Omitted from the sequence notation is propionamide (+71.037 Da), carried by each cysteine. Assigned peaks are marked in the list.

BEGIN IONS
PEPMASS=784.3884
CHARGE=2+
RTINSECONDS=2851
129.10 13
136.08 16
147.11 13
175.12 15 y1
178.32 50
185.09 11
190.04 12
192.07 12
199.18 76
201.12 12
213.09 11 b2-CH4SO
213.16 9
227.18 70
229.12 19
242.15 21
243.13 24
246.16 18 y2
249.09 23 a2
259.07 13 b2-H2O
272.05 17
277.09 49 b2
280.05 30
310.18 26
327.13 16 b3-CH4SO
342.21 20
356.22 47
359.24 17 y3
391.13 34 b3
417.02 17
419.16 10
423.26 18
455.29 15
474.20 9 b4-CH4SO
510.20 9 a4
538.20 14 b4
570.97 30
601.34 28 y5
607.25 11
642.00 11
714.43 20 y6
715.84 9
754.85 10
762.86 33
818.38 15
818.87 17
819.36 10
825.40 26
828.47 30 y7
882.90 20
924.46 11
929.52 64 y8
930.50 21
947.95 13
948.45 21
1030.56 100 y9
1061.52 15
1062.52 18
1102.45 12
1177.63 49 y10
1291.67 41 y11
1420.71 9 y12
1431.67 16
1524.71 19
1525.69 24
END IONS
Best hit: M[+15.9949]ENFTTNLNQLAR, 90%
Modifications: oxidation on M1; Molecular formula: C65H106N20O23S; Monoisotopic mass: 1566.7460 Da; Bond coverage: 11 of 12; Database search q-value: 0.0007; Precursor neutral mass: 1566.762 Da; Residues the ladder does not order: N9-Q10
Likely co-fragmented peptide: ILEVLQEPDNHHVSAEDLYK/3 at m/z 783.73, with y1 147.11, b2 227.18, y2 310.18, b3 356.22, y3 423.26, b4 455.29, y7 825.40, y8 924.46, y9 1061.52, y13 1524.71

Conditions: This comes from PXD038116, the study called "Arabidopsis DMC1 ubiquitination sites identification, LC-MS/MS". The study asks how the meiotic recombinase DMC1 of Arabidopsis is ubiquitinated and degraded. Recombinant DMC1 expressed in and purified from E. coli was ubiquitinated in vitro and analysed by LC-MS/MS to map ubiquitinated lysines. In vitro ubiquitinated recombinant DMC1 reduced with DTT, alkylated with acrylamide, FASP trypsin digestion; nanoLC (EASY-nLC 1200, C18) on Orbitrap Fusion Lumos, data-dependent HCD MS/MS. The sample: organism: Arabidopsis thaliana; material: recombinant DMC1 protein purified from Escherichia coli; treatment: in vitro ubiquitination assay. Digested with trypsin. Instrument for these spectra: Orbitrap Fusion Lumos.